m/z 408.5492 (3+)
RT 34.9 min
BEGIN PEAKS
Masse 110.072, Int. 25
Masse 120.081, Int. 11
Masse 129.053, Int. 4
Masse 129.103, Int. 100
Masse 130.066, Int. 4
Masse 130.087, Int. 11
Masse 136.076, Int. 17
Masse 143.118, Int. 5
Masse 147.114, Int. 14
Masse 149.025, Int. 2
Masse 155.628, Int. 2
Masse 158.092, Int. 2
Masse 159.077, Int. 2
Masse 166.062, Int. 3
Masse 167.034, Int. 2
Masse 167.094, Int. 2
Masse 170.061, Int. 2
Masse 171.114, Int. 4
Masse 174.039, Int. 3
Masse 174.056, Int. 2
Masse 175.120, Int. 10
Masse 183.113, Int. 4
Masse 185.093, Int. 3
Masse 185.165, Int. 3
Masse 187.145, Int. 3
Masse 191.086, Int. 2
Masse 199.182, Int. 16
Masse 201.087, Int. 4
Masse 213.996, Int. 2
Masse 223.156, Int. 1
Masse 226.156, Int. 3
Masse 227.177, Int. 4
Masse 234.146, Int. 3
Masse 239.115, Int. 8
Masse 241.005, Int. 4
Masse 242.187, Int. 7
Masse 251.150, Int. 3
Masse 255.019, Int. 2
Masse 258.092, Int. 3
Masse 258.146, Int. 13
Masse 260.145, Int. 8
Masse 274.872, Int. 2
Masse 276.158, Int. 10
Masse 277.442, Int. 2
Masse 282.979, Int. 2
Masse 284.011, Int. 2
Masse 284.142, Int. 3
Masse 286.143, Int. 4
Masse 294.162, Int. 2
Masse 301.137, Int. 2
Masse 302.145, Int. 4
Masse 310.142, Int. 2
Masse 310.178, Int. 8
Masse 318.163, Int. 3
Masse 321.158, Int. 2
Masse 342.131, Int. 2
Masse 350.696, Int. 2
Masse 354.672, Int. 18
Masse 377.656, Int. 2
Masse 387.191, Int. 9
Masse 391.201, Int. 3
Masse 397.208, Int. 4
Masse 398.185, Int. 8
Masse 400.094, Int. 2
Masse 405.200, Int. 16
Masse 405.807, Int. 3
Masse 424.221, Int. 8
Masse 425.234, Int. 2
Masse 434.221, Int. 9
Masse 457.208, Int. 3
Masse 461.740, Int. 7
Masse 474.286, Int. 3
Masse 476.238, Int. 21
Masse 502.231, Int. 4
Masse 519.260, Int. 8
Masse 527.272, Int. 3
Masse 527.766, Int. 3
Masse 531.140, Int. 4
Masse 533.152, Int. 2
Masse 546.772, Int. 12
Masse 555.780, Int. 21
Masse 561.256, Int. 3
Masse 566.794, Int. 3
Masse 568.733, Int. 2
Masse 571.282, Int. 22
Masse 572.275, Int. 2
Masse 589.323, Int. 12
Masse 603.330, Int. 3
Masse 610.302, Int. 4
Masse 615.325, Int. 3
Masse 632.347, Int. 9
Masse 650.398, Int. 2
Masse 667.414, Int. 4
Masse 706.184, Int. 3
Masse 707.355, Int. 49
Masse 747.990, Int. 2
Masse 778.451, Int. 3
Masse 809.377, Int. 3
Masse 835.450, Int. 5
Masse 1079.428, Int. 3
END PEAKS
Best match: LGSMKPWNYK (firm)
Modified residues: none
Error: +7.3 ppm
Intensity explained: 41%
Observed mass: 1222.626 Da
Order not fixed by the main ion series: none
Annotation: 147.114 [y1], 310.178 [y2], 424.221 [y3], 610.302 [y4], 707.355 [y5], 835.450 [y6], 555.780 [y9²⁺], 171.114 [b2], 258.146 [b3], 129.103 [y1-H2O], 130.087 [y1-NH3], 546.772 [y9-H2O²⁺], 143.118 [a2], 398.185 [int. PWN], 136.076 [imm Y]

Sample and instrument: This one is from Homo sapiens. Which fragmentation method? HCD.